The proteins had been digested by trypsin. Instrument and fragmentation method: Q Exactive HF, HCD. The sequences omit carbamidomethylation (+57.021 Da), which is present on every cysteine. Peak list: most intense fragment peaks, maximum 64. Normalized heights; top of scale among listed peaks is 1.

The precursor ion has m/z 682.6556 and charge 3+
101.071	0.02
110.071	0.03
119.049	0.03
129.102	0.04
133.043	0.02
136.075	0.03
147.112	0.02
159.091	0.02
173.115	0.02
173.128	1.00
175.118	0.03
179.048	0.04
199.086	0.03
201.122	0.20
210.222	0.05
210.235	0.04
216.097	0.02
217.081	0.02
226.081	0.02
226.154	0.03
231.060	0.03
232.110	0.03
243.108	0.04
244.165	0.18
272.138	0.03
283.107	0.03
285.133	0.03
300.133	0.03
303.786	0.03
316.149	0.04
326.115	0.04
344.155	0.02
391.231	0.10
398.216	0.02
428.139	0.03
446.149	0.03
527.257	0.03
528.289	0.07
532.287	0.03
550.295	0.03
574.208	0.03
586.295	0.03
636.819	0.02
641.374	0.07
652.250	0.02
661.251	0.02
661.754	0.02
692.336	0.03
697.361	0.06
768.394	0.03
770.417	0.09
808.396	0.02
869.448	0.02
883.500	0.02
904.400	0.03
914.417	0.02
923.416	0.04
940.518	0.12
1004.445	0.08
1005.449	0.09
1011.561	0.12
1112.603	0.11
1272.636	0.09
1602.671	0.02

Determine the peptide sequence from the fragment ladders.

Precursor neutral mass is 2044.945 Da (m/z 682.6556, charge state 3+).

Here is the y series, read from the C-terminus and starting from water plus a proton (19.018):
y1 147.112: +128.094 = K
y2 244.165: +97.053 = P
y3 391.231: +147.066 = F
y4 528.289: +137.058 = H
y5 641.374: +113.085 = L/I
y6 770.417: +129.043 = E
y7 883.500: +113.083 = L/I
y8 940.518: +57.018 = G
y9 1011.561: +71.043 = A
y10 1112.603: +101.042 = T
y11 1272.636: +160.033 = C(+57.02)
From the end of the y ladder to the whole peptide (MH+): 773.32 = a gap of unknown composition

Here is the b series, read from the N-terminus and starting from a proton (1.007):
b2 201.122: +200.115 = maybe L/I + S, or T + V; order not shown
b3 316.149: +115.027 = D

Across the two ladders, b 316.149 to the complement of y 1272.636: 458.17 = a gap of unknown composition

These singly charged ions give only part of the sequence: (200.115 Da)D(458.17 Da)CTAGLELHFPK. Mass does not tell L from I, so L stands for either.

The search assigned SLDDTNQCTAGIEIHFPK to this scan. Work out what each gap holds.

200.115: SL, 200.116 by calculation
458.17: DTNQ, 458.176 by calculation
Calculated mass 2044.952 Da; observed 2044.945 Da.

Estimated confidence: 0.99
Assignments: {"101.071": "immonium Q", "110.071": "immonium H", "129.102": "y1-H2O", "133.043": "immonium C(cam)", "147.112": "y1", "173.128": "a2", "201.122": "b2", "216.097": "TN internal", "217.081": "DT internal", "226.154": "y2-H2O", "231.060": "DD internal", "243.108": "NQ internal", "244.165": "y2", "285.133": "HF internal", "316.149": "b3", "344.155": "TNQ internal", "391.231": "y3", "398.216": "IHF internal", "446.149": "DDTN internal", "527.257": "EIHF internal", "528.289": "y4", "636.819": "y11^2", "641.374": "y5", "692.336": "y12-NH3^2", "770.417": "y6", "808.396": "y14^2", "883.500": "y7", "914.417": "y16-H2O^2", "923.416": "y16^2", "940.518": "y8", "1011.561": "y9", "1112.603": "y10", "1272.636": "y11"}